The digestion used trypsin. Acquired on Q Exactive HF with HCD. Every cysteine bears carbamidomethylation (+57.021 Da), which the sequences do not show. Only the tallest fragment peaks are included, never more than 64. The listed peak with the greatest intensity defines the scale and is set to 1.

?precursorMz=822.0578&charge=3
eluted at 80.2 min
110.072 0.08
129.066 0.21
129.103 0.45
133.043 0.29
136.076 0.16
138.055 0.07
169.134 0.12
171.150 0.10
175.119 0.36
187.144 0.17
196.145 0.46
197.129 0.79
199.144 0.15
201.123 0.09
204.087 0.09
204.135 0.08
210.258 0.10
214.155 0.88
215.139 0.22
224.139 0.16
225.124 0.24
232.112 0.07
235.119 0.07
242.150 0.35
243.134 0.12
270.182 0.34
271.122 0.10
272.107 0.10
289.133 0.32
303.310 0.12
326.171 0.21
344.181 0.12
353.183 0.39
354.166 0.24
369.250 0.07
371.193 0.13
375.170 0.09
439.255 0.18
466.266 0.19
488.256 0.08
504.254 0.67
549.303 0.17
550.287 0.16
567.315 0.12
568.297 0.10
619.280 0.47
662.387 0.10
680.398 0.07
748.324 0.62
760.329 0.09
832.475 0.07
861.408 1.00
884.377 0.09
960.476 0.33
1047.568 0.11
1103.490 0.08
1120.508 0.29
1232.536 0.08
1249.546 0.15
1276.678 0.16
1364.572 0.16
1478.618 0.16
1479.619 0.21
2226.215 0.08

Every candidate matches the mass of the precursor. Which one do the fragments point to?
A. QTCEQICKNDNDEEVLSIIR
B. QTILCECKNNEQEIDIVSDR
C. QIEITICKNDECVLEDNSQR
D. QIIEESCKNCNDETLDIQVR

C, QIEITICKNDECVLEDNSQR. Count the b and y ions that match: 2 for A, 1 for B, 12 for C and 2 for D.

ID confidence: 99%
Peak assignments:
y1	175.119
y4	504.254
y5	619.280
y6	748.324
y7	861.408
y8	960.476
y9	1120.508
y10	1249.546
y11	1364.572
y12	1478.618
b2	242.150
b3	371.193
y9-NH3	1103.490
b2-H2O	224.139
b2-NH3	225.124
b3-H2O	353.183
b3-NH3	354.166
b4-H2O	466.266
b5-H2O	567.315
b5-NH3	568.297
b6-H2O	680.398
a2	214.155
int. IT-CO	187.144
int. IT-H2O	197.129
int. IT	215.139
int. IE	243.134
int. CK	289.133
int. EIT-H2O	326.171
int. EIT	344.181
int. TIC	375.170
int. ITIC	488.256
imm C(cam)	133.043
y12 M+1	1479.619